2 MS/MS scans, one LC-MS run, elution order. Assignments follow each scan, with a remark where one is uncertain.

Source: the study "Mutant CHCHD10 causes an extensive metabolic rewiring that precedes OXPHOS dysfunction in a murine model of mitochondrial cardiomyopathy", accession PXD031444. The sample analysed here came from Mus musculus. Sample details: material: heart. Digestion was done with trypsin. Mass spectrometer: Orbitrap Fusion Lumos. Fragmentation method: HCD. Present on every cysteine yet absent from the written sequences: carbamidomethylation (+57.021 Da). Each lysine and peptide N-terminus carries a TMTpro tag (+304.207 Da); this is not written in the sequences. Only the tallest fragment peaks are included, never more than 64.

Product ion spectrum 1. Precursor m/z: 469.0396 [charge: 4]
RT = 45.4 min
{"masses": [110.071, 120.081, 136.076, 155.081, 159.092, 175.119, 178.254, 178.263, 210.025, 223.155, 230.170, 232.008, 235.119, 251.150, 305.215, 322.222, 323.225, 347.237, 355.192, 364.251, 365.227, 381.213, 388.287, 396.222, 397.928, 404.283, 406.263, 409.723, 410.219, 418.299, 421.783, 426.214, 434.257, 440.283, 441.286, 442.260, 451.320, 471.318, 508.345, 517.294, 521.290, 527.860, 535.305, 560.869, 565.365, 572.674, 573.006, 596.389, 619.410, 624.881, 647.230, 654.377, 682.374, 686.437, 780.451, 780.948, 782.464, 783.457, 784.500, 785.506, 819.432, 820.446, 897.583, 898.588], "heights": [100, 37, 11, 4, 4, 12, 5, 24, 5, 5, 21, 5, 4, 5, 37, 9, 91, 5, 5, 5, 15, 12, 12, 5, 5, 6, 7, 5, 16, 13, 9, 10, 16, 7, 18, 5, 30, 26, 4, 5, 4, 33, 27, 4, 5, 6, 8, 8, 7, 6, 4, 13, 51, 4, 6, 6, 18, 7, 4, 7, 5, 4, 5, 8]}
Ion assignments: nothing assigned
Match: unidentified

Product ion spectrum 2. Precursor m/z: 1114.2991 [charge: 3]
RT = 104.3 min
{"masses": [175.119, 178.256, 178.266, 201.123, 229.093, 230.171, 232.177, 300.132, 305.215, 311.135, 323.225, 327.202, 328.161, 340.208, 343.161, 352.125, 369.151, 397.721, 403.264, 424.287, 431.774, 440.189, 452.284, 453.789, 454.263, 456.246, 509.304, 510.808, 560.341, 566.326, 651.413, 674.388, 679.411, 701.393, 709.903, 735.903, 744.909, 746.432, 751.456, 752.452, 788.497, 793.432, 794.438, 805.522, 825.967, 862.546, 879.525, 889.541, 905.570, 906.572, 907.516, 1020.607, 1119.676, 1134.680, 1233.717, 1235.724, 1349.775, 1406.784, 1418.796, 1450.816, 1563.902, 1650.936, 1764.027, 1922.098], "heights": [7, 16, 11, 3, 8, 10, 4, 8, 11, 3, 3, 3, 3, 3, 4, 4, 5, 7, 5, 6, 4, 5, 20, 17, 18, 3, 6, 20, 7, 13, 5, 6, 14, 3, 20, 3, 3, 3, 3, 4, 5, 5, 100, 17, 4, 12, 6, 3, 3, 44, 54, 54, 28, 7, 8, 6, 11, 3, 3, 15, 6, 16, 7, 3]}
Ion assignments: nothing assigned
Match: no confident match
Seems to contain ions of: FGGIDILVNNASAISLTNTLDTPTKR/3 at m/z 1113.97, with y(1) (175.119), b(2) (509.304), b(3) (566.326), b(4) (679.411), b(5) (794.438), y(4) (805.522), y(5) (906.572), b(6) (907.516), b(7) (1020.607), b(8) (1119.676), y(7) (1134.680), b(9) (1233.717), y(8) (1235.724), y(9) (1349.775), b(11) (1418.796), y(10) (1450.816), y(11) (1563.902), y(12) (1650.936), y(13) (1764.027), y(15) (1922.098)